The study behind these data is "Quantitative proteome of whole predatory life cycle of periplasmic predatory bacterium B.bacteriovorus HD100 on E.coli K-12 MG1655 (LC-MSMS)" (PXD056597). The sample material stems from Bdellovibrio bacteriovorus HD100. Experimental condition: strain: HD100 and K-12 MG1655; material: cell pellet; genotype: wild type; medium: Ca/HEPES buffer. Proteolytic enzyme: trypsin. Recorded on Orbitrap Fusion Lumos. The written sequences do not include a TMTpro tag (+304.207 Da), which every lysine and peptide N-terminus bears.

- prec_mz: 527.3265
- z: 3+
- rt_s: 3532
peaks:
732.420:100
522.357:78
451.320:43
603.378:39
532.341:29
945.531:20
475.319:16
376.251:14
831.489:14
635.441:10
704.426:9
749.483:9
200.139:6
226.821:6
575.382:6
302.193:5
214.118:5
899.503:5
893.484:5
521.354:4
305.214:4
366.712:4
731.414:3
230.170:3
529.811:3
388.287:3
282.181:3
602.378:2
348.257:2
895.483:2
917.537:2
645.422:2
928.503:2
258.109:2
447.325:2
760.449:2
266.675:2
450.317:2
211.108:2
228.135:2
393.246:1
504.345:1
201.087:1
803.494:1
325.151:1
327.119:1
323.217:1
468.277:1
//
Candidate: AVGAEVNIAK - almost certain, 99%
Modified residues: only the fixed ones; Elemental formula: C58[13C]14H124N14[15N]4O20; Cleavages seen: 9 of 9; Residues whose order the peaks leave open: none
Ions assigned: internal NI-CO (200.139), internal AE (201.087), internal VN (214.118), internal NI (228.135), internal GAE (258.109), cleaved tag (305.214), a_1+ (348.257), b_1+ (376.251), a_2+ (447.325), y_1+ (451.320), b_2+ (475.319), a_3+ (504.345), y_2+ (522.357), b_3+ (532.341), a_4+ (575.382), b_4+ (603.378), y_3+ (635.441), a_5+ (704.426), b_5+ (732.420), y_4+ (749.483), a_6+ (803.494), b_6+ (831.489), a_7+ (917.537), b_7-NH3+ (928.503), b_7+ (945.531)